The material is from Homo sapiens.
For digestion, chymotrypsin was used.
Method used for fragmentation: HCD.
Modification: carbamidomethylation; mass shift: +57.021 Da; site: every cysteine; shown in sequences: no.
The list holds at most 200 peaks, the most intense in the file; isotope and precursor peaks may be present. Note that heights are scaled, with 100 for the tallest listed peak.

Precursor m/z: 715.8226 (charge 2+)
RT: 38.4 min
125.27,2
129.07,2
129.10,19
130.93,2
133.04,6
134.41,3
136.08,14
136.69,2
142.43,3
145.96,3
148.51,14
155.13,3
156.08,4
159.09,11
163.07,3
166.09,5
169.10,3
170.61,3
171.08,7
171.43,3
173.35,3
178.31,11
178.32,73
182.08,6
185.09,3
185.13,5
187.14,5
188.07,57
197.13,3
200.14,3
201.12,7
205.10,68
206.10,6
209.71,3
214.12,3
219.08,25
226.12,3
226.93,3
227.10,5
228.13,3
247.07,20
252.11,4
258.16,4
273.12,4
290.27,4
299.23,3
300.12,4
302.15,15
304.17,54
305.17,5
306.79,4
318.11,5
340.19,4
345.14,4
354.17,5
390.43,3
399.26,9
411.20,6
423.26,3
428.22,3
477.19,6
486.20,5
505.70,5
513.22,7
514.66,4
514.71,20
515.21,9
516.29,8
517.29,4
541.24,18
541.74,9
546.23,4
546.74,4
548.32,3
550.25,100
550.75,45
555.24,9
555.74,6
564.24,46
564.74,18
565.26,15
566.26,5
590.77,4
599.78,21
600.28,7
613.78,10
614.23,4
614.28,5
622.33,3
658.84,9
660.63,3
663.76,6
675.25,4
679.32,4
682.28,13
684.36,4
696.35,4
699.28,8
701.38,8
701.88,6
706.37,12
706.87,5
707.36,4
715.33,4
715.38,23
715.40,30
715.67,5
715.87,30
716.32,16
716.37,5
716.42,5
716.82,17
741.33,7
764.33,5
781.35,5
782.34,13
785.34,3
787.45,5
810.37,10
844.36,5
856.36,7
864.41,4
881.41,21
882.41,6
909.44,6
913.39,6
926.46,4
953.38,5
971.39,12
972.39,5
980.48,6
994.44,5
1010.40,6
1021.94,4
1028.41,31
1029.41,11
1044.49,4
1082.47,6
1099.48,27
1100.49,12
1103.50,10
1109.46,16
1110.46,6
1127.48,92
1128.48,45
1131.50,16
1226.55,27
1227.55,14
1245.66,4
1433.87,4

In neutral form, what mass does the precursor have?
In daltons, 1429.631, from (m/z − 1.00728) × 2.

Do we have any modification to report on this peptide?
No modifications to list.

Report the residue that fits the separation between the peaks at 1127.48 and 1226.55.
Taking the difference yields 99.07, in agreement with valine (V), residue mass 99.07.

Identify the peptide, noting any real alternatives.
DMAKHGTDDGVVW
Reliability: 0.99
Lower-ranked matches: none

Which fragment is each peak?
1127.48 → b11
205.10 → y1
304.17 → y2
564.24 → b11^2
1128.48 → b11 M+1
1028.41 → b10
1099.48 → a11
1226.55 → b12
219.08 → a2
247.07 → b2
514.71 → b10^2
564.74 → b11^2 M+1
1109.46 → b11-H2O
565.26 → b5-H2O
1227.55 → b12 M+1
1100.49 → a11 M+1
971.39 → b9
1029.41 → b10 M+1
159.09 → immonium W
613.78 → b12^2
555.24 → b11-H2O^2
515.21 → b10^2 M+1
856.36 → b8
741.33 → b7
206.10 → y1 M+1
1010.40 → b10-H2O
555.74 → b11-H2O^2 M+1
477.19 → b9-H2O^2
1110.46 → b11-H2O M+1
953.38 → b9-H2O
318.11 → b3
972.39 → b9 M+1
486.20 → b9^2
614.28 → b12^2 M+1
566.26 → b5-H2O M+1
305.17 → y2 M+1
505.70 → b10-H2O^2

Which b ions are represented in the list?
b2, b3, b7, b8, b9, b10, b11 and b12.